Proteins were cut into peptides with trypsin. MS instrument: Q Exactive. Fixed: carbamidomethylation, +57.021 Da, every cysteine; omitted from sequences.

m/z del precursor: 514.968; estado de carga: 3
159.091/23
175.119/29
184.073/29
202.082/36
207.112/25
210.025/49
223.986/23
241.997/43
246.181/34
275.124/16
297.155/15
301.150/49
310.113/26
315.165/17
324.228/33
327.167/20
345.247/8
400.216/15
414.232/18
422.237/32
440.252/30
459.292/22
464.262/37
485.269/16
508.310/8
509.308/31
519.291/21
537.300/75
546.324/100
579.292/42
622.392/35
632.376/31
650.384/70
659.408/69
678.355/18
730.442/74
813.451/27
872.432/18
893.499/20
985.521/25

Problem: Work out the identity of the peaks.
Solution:
| m/z | ion |
|---|---|
| 246.181 | y2 +VK |
| 345.247 | y3 +V |
| 459.292 | y4 +N |
| 546.324 | y5 +S |
| 659.408 | y6 +L |
| 730.442 | y7 +A |
| 893.499 | y8 +Y |
| 327.167 | b3 +(pyro)-QSK |
| 537.300 | b5 +PI |
| 650.384 | b6 +L |
| 813.451 | b7 +Y |
| 519.291 | b5-H2O |
| 632.376 | b6-H2O |
| 509.308 | a5 |
| 622.392 | a6 |
| 184.073 | internal SN-H2O |
| 202.082 | internal SN |
| 297.155 | internal LSN-H2O |
| 301.150 | internal SNV |
| 315.165 | internal LSN |
| 324.228 | internal PIL |
| 400.216 | internal SNVV |
| 414.232 | internal LSNV |

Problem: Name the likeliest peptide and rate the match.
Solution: (pyro)-QSKPILYALSNVVK
Estimated confidence: very strong, 99%